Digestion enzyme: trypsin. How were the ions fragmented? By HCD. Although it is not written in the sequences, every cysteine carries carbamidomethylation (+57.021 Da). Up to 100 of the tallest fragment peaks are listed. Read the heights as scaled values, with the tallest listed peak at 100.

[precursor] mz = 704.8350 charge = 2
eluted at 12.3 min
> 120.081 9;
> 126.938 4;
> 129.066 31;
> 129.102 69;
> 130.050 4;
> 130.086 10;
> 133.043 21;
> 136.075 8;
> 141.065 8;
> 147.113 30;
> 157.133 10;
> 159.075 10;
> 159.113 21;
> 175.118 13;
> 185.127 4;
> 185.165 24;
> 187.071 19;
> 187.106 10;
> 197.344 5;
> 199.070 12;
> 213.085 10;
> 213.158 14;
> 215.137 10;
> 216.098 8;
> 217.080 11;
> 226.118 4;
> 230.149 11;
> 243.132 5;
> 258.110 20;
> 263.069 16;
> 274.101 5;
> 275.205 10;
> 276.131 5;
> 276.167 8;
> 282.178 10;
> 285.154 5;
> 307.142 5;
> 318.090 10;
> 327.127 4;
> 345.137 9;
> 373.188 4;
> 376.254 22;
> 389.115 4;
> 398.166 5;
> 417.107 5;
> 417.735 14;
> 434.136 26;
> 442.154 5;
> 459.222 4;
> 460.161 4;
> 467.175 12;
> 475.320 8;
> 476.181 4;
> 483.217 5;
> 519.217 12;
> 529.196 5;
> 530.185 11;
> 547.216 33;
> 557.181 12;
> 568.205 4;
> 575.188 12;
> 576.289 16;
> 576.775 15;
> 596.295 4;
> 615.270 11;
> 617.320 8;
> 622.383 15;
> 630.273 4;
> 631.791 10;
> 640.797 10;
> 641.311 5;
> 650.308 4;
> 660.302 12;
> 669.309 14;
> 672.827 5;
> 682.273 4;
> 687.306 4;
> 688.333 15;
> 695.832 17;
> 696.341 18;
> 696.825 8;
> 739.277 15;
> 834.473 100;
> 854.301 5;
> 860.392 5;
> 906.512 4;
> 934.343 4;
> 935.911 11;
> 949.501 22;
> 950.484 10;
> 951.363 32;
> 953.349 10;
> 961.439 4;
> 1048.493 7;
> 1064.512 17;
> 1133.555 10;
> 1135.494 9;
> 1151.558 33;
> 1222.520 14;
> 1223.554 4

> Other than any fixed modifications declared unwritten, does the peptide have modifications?
No, nothing to report.

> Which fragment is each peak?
{"147.113": "y1 +K", "275.205": "y2 +K", "376.254": "y3 +T", "475.320": "y4 +V", "622.383": "y5 +F", "834.473": "y7 +PD", "417.735": "y7++", "949.501": "y8 +D", "1064.512": "y9 +D", "1151.558": "y10 +S", "576.289": "y10++", "640.797": "y11++ +E", "669.309": "y12++ +G", "129.066": "b2 +AG", "258.110": "b3 +E", "345.137": "b4 +S", "460.161": "b5 +D", "575.188": "b6 +D", "934.343": "b9 +PDF", "631.791": "b12++ +VTK", "129.102": "y1-H2O", "130.086": "y1-NH3", "1133.555": "y10-H2O", "660.302": "y12-H2O++", "327.127": "b4-H2O", "442.154": "b5-H2O", "557.181": "b6-H2O", "695.832": "prec-H2O++", "274.101": "internal GES", "318.090": "internal SDD", "459.222": "internal PDFV", "120.081": "imm. F"}

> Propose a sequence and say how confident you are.
AGESDDPDFVTKK (confidence 99%)

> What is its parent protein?
Uncharacterized protein (AWC38_SpisGene11464, A0A2B4S4H6), residues 145 to 157.

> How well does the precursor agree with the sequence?
Using the theoretical m/z of 704.8332, one obtains an error of +2.6 ppm.